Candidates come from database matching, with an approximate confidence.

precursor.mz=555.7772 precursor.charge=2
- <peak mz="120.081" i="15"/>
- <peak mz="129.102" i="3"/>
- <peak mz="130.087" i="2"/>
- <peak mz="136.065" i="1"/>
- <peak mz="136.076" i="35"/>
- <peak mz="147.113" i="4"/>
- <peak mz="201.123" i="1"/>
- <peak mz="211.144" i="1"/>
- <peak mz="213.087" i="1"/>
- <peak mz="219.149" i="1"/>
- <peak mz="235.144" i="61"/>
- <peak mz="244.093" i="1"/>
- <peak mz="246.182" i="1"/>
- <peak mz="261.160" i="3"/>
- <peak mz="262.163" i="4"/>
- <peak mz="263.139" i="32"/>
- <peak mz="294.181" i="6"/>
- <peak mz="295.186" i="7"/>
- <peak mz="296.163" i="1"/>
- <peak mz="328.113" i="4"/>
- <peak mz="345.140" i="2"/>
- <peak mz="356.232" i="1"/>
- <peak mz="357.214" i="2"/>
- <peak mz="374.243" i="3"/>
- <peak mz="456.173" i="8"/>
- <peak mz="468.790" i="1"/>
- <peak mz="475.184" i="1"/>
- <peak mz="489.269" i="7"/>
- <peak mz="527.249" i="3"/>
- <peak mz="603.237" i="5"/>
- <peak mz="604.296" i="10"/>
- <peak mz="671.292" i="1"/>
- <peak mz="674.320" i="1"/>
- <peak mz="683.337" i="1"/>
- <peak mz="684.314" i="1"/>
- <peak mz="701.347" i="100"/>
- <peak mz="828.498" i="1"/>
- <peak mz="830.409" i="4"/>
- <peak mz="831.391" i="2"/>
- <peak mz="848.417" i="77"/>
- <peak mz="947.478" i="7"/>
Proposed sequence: YVFPDDQVK
ID confidence: secure, 99%
Modifications: none; Calculated monoisotopic mass: 1109.5393 Da; Precursor error: +0.5 ppm; Matched intensity: 90%; Backbone bonds with an ion: 8 of 8; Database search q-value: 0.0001; Species: Trichoplusia ni; Observed mass: 1109.540 Da; Residues the ladder does not order: none
Matched peaks:
mz,ion
120.081,immonium F
129.102,y1-H2O
130.087,y1-NH3
136.076,immonium Y
147.113,y1
213.087,internal PD
235.144,a2
244.093,internal DQ
246.182,y2
263.139,b2
328.113,internal PDD
356.232,y3-H2O
357.214,y3-NH3
374.243,y3
456.173,internal PDDQ
475.184,internal FPDD
489.269,y4
604.296,y5
683.337,y6-H2O
684.314,y6-NH3
701.347,y6
830.409,y7-H2O
831.391,y7-NH3
848.417,y7
947.478,y8

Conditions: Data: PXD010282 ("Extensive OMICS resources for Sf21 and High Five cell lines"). Organisms in this study: Spodoptera frugiperda and Trichoplusia ni. Experimental condition: strain: High Five; material: cells; extract: tryptic peptides, high pH reversed-phase prefractionated; method: MaxQuant Andromeda peak list, HCD FTMS. Digestion of the proteins employed trypsin. Fragment peaks have been charge-reduced to 1+ wherever their charge could be determined.